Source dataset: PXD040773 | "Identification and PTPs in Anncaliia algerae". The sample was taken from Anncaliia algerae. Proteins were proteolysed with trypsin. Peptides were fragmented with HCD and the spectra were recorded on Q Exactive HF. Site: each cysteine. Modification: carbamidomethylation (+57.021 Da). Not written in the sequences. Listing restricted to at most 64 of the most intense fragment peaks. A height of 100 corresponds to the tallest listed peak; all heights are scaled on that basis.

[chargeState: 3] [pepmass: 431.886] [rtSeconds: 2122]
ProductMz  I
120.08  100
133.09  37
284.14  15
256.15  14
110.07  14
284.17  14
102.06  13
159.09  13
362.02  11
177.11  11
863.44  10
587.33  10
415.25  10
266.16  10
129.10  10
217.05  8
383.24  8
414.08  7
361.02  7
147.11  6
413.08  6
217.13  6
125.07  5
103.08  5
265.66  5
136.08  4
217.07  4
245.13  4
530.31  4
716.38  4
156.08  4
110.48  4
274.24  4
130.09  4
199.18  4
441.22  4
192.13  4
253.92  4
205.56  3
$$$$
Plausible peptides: {"FPWFEGFVHK": "confident"}
Formula: C67H84N14O13
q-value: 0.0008
Protein's organism: Anncaliia algerae
Peaks accounted for: 102.06: immonium E; 110.07: immonium H; 120.08: immonium F; 129.10: y1-H2O+; 130.09: y1-NH3+; 147.11: y1+; 159.09: immonium W; 192.13: y3++; 217.13: a2+; 245.13: b2+; 256.15: int. PW-CO; 265.66: y4++; 266.16: y2-H2O+; 284.14: int. PW; 284.17: y2+; 383.24: y3+; 530.31: y4+; 587.33: y5+; 716.38: y6+; 863.44: y7+